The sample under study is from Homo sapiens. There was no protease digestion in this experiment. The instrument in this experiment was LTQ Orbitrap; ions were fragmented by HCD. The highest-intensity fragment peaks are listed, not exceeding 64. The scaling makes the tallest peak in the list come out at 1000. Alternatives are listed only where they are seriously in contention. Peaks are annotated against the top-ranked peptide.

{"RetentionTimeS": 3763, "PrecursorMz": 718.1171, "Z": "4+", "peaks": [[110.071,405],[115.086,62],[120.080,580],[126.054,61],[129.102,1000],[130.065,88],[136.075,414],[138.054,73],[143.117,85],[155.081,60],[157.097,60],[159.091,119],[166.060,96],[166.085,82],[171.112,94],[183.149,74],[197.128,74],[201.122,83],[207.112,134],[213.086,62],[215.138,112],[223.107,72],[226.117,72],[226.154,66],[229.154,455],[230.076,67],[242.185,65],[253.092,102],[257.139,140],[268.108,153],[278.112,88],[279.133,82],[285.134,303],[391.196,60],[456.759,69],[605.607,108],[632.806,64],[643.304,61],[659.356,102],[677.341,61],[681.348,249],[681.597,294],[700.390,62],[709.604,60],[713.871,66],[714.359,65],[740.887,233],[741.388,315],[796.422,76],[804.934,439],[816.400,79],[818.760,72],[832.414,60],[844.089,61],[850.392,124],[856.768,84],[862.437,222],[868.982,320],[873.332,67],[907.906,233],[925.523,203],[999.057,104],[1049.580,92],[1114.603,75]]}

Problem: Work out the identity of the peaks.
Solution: y2 = 279.133 | y7++ = 456.759 | y10++ = 659.356 | y11++ = 740.887 | y12++ = 804.934 | y13++ = 868.982 | y14++ = 925.523 | y15++ = 999.057 | y16++ = 1049.580 | y20+++ = 862.437 | y21++++ = 681.348 | b2 = 285.134 | b7 = 873.332 | b19+++ = 818.760 | y12-NH3++ = 796.422 | a2 = 257.139 | int(DN) = 230.076 | int(LK) = 242.185 | int(HD) = 253.092 | imm H = 110.071 | imm F = 120.080 | imm Y = 136.075 | y21++++ isotope = 681.597 | y11++ isotope = 741.388

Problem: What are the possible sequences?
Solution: FHDNEETFLKKYLYEIARRHPY - 99%